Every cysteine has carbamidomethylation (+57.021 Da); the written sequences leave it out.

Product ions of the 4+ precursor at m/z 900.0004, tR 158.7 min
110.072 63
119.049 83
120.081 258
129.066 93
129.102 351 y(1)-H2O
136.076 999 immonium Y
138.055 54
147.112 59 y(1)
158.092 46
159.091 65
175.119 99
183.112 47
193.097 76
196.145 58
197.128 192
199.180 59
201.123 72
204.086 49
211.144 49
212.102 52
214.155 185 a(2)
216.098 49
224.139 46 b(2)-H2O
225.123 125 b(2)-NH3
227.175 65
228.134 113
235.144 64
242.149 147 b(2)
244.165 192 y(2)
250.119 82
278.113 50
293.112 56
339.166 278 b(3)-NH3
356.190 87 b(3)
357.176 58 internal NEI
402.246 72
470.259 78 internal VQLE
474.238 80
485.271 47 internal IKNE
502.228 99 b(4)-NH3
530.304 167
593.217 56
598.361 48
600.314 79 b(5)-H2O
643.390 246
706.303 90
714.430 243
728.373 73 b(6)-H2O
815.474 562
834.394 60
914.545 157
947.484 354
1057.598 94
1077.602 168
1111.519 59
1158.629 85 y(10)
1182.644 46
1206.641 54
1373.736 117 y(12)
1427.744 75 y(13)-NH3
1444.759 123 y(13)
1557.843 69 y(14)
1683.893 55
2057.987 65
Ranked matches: {"QLNYVQLEIDIKNEIIILANTTNTELKDLPK": "high, 90%"}
Modifications: none
Chemical formula: C161H270N40O52
Source protein: Twinfilin-1 (TWF1, Q12792)
Species: Homo sapiens
Order not shown by the fragments: Q1-L2, Y4-I17, N20-T21, T22-L29

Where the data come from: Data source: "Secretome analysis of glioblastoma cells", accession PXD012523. The biological material was derived from Homo sapiens. Sample conditions: strain: LN308 glioblastoma cell line; material: conditioned medium (secretome); medium: serum-free DMEM; extract: ethanol-precipitated proteins, tryptic digest. Proteins were cut into peptides with trypsin. The peptides were measured on Q Exactive.